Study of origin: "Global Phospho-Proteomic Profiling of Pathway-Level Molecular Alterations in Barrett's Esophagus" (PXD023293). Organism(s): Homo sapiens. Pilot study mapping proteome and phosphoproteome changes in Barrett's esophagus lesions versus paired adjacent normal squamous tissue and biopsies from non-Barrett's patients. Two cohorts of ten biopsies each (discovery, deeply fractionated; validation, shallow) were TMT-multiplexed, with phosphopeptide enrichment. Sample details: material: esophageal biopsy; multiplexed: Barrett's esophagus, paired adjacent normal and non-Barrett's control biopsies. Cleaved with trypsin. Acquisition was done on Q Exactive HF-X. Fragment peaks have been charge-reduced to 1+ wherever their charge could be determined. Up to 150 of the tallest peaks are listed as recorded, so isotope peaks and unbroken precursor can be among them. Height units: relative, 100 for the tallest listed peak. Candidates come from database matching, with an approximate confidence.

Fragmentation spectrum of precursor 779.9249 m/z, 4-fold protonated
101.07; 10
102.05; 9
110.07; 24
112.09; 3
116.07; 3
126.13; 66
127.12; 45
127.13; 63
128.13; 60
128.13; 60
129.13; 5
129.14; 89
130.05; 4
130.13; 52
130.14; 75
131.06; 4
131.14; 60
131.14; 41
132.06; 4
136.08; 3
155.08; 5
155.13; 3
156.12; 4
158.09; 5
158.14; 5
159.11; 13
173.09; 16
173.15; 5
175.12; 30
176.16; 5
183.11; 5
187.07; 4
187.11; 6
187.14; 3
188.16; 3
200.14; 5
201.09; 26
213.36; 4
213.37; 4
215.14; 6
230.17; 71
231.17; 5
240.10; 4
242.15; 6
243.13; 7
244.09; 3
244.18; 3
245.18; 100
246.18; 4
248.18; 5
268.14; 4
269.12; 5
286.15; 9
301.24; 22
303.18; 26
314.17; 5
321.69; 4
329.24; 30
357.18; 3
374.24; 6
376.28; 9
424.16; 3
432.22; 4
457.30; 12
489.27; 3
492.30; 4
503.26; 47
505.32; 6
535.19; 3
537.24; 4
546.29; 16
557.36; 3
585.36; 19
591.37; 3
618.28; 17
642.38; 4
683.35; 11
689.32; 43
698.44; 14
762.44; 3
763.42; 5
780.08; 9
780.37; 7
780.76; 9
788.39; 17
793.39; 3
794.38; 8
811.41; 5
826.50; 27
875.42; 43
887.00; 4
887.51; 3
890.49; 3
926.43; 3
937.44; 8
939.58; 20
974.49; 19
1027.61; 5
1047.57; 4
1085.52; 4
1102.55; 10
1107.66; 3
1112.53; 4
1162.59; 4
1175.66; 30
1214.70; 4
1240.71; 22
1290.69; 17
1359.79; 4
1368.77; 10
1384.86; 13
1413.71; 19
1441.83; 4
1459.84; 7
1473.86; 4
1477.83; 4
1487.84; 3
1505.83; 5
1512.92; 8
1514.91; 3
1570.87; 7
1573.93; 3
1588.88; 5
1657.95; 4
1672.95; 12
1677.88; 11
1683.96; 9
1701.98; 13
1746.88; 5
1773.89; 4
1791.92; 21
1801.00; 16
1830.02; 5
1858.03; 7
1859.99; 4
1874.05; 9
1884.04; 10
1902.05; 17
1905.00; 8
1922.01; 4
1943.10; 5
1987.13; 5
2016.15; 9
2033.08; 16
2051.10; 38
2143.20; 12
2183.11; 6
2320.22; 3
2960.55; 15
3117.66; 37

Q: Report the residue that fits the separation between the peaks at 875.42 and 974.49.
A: Difference 99.07, in line with valine (V) (residue mass 99.07).

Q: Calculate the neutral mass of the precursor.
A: First m/z − 1.00728, then × 4: 3115.670 Da.

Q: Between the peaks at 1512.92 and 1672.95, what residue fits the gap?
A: The spacing comes out at 160.03. That corresponds to cysteine (C) with carbamidomethylation, residue mass 160.03.

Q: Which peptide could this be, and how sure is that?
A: AEIENIK(tmt)K(tmt)QC(cam)QTLQVSVADAEQR - 0.99

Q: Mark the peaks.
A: 101.07 (immonium Q), 102.05 (immonium E), 112.09 (immonium R-NH3), 126.13 (reporter ion), 127.12 (reporter ion), 127.13 (reporter ion), 128.13 (reporter ion), 128.13 (reporter ion), 129.13 (reporter ion), 129.14 (reporter ion), 130.13 (reporter ion), 130.14 (reporter ion), 131.14 (reporter ion), 131.14 (reporter ion), 158.09 (y1-NH3), 173.09 (a2), 175.12 (y1), 201.09 (b2), 230.17 (intact tag), 231.17 (intact tag isotope), 286.15 (y2-NH3), 303.18 (y2), 314.17 (b3), 357.18 (internal-IEN), 432.22 (y3), 503.26 (y4), 618.28 (y5), 689.32 (y6), 788.39 (y7), 794.38 (y14-NH3²⁺), 875.42 (y8), 974.49 (y9), 1085.52 (y10-NH3), 1102.55 (y10), 1384.86 (b8), 1512.92 (b9), 1672.95 (b10), 1801.00 (b11), 1874.05 (a12), 1884.04 (b12-H2O), 1902.05 (b12), 2143.20 (b14)

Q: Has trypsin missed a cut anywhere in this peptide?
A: 2, located after K7 and K8.

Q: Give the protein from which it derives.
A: Keratin, type II cytoskeletal 4 (KRT4, P19013), residues 367 to 389.

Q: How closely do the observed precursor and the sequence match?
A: Theoretical m/z = 779.9248, thus error = +0.1 ppm.

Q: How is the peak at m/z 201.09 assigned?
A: The peak at m/z 201.09 is assigned to b2, which represents the first 2 residues (AE), charge 1+.